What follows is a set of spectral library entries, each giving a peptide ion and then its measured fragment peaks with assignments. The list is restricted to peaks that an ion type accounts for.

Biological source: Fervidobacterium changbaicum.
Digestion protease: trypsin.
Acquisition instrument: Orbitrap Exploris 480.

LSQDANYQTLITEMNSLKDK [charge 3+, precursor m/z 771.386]
- 1683.831|8 [y14]
- 1520.805|11 [y13]
- 1503.755|10 [y13-NH3]
- 1392.740|31 [y12]
- 1291.686|20 [y11]
- 1178.609|67 [y10]
- 1065.522|100 [y9]
- 1048.506|17 [y9-NH3]
- 1047.509|10 [y9-H2O]
- 1004.441|10 [b9-NH3]
- 1003.457|12 [b9-H2O]
- 964.475|24 [y8]
- 946.474|11 [y8-H2O]
- 920.414|8 [b8]
- 842.429|11 [y14++]
- 835.430|28 [y7]
- 752.395|11 [y13-NH3++]
- 751.898|8 [y13-H2O++]
- 704.385|16 [y6]
- 533.262|12 [y9++]
- 402.162|9 [int. SQDA]
- 390.234|15 [y3]
- 331.126|16 [int. SQD]
- 301.115|11 [int. DAN]
- 292.128|9 [int. YQ]
- 262.141|15 [y2]
- 244.093|15 [int. QD]
- 216.097|25 [int. SQ]
- 215.139|10 [int. TL]
- 201.123|20 [b2]
- 198.087|8 [int. SQ-H2O]
- 197.128|9 [int. TL-H2O]
- 186.088|8 [int. AN]
- 173.129|32 [a2]
- 147.112|12 [y1]
- 136.075|37 [immonium Y]
- 130.086|9 [y1-NH3]
- 129.102|25 [y1-H2O]
P(correct): 0.99